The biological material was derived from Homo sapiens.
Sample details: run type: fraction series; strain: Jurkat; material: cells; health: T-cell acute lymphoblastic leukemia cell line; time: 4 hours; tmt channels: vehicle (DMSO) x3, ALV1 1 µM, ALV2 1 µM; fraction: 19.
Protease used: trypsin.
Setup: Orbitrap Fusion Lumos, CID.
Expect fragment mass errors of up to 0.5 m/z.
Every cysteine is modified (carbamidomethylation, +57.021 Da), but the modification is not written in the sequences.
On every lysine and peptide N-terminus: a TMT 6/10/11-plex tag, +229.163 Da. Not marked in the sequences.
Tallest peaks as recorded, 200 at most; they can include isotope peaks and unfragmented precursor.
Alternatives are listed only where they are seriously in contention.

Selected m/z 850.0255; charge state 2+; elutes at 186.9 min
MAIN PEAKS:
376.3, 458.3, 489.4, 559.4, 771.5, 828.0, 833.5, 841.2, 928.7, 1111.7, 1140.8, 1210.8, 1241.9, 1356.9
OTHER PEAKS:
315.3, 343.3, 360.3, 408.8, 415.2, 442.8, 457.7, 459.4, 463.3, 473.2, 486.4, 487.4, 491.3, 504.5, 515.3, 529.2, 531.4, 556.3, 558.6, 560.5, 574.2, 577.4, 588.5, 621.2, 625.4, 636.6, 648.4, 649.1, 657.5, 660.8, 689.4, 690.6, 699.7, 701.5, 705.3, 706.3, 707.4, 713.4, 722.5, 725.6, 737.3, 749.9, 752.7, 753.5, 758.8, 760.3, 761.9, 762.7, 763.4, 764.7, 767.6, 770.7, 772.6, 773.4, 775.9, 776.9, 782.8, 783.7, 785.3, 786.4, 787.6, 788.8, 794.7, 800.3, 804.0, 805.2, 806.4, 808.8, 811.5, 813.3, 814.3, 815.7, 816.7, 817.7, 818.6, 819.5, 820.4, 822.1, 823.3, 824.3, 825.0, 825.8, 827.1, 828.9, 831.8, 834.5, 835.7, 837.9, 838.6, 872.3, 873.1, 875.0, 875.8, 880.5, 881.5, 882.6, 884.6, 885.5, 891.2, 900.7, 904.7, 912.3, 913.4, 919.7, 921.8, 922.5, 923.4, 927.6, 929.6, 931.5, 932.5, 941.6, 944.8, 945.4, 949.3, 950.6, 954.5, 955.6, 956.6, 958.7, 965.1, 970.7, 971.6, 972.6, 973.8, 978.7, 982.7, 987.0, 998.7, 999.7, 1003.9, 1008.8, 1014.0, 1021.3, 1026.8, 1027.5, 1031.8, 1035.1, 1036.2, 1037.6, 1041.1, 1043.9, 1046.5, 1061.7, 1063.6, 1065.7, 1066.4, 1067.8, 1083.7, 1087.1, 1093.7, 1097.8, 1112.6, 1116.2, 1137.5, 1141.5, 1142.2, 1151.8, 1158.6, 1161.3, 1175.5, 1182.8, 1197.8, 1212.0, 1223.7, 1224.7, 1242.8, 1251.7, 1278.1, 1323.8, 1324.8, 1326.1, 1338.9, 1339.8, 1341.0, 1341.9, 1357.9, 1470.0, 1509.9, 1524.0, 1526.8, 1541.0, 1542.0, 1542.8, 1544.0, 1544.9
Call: LDTPDINIVLK
Match probability: 0.99
Competing matches: none found
Elemental formula: C72[13C]8H137N15[15N]2O22
Calculated monoisotopic mass: 1698.0333 Da
Precursor error: +1.8 ppm
Backbone bonds with an ion: 9 of 10
Organism: Homo sapiens
Neutral mass: 1698.036 Da
Order not fixed by the main ion series: P4-D5
Annotation: 315.3 is a1, 343.3 is b1, 376.3 is y1, 458.3 is b2, 459.4 is b2 iso1, 489.4 is y2, 531.4 is a3, 559.4 is b3, 560.5 is b3 iso1, 588.5 is y3, 701.5 is y4, 753.5 is b5-18, 771.5 is b5, 772.6 is b5 iso1, 815.7 is y5, 816.7 is y5 iso1, 841.2 is parent-18^2+, 884.6 is b6, 885.5 is b6 iso1, 928.7 is y6, 929.6 is y6 iso1, 998.7 is b7, 999.7 is b7 iso1, 1093.7 is b8-18, 1111.7 is b8, 1112.6 is b8 iso1, 1140.8 is y8, 1210.8 is b9, 1241.9 is y9, 1242.8 is y9 iso1, 1323.8 is b10, 1324.8 is b10 iso1, 1338.9 is y10-18, 1356.9 is y10, 1357.9 is y10 iso1